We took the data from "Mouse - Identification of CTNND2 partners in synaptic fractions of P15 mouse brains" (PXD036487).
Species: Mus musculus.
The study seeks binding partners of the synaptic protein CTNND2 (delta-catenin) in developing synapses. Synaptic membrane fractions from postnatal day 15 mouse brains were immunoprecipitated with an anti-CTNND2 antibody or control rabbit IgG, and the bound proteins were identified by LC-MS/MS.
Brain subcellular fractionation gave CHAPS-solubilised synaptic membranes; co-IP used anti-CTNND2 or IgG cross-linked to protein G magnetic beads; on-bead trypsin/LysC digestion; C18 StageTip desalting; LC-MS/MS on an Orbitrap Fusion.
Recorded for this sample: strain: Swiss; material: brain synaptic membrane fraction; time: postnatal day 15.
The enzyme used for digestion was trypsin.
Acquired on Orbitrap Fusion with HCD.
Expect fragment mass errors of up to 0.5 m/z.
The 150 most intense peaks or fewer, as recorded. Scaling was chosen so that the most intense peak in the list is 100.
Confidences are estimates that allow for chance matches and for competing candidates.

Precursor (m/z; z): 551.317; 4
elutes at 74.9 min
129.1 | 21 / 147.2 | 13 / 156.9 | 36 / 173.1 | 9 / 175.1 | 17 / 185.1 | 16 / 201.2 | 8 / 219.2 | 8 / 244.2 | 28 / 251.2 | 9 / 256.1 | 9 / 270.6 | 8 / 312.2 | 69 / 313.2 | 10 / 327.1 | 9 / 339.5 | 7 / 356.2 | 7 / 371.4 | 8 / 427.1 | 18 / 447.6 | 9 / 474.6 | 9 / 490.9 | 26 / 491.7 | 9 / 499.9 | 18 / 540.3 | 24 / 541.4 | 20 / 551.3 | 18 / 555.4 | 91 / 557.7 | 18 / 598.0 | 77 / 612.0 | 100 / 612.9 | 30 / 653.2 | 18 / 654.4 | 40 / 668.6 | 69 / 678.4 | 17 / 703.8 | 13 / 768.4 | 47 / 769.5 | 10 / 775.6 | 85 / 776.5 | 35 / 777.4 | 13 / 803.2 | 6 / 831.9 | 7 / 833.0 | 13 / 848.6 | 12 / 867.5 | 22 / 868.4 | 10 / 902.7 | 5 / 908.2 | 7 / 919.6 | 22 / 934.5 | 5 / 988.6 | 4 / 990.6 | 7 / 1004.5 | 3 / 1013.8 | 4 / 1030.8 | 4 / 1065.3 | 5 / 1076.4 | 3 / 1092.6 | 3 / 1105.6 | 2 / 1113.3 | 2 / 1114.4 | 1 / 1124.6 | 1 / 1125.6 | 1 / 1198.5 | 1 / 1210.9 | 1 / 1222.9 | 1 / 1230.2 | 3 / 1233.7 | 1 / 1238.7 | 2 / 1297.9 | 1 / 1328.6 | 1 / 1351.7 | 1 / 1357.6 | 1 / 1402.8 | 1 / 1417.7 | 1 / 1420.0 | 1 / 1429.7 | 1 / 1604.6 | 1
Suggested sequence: AEIRRQGGIQLLVDLLDHR 0.99
Modified residues: none; Elemental formula: C95H164N32O28; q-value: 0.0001; Protein match: Catenin delta-2 (Ctnnd2, O35927); Residues: 583-601; Stretches of unproven order: A1-E2, I3-I9
Fragment matches: 555.4 [b10(2+)], 775.6 [b14(2+)], 668.6 [b12(2+)], 312.2 [y2], 768.4 [y6], 156.9 [y2(2+) or y1-18], 490.9 [y8(2+)], 540.3 [y4], 867.5 [y7], 653.2 [y5], 427.1 [y3], 175.1 [y1], 769.5 [y6+i], 327.1 [y5(2+)], 173.1 [a2], 491.7 [b9(2+)], 201.2 [b2], 270.6 [y4(2+)], 831.9 [b15(2+)], 1092.6 [b10-17]